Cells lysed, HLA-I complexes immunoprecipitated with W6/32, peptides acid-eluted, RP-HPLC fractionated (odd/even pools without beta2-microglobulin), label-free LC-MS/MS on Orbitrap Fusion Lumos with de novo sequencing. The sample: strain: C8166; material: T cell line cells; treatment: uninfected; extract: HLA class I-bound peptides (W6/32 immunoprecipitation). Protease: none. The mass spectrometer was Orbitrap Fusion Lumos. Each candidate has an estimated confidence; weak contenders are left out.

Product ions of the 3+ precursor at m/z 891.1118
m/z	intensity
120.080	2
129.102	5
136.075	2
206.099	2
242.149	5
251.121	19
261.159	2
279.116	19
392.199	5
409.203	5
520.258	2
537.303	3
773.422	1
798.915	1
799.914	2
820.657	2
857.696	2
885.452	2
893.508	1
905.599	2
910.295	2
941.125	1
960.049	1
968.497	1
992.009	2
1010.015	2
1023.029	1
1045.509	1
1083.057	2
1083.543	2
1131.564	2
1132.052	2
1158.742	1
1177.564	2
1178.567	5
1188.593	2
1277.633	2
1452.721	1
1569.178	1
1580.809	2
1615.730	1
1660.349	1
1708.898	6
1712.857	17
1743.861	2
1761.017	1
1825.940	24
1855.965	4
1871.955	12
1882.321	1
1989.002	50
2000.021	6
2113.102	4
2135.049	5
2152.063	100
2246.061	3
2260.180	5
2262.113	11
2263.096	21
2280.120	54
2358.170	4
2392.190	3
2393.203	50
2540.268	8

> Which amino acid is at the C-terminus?
D (aspartate).

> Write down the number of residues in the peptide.
21 amino acid residues.

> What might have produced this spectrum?
MFLQYYLNEQGDRVYTLKKFD
Confidence in the match: 99%

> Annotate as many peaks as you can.
120.080 imm(F), 136.075 imm(Y), 242.149 LQ internal, 251.121 a2+, 261.159 FL internal, 279.116 b2+, 392.199 b3+, 409.203 y3+, 520.258 b4+, 537.303 y4+, 799.914 y13++, 1131.564 y18-H2O++, 1132.052 b18++, 1188.593 y19-NH3++, 1580.809 y13-H2O+, 1712.857 y14+, 1825.940 y15+, 1989.002 y16+, 2152.063 y17+, 2262.113 y18-H2O+, 2263.096 b18+, 2280.120 y18+, 2393.203 y19+, 2540.268 y20+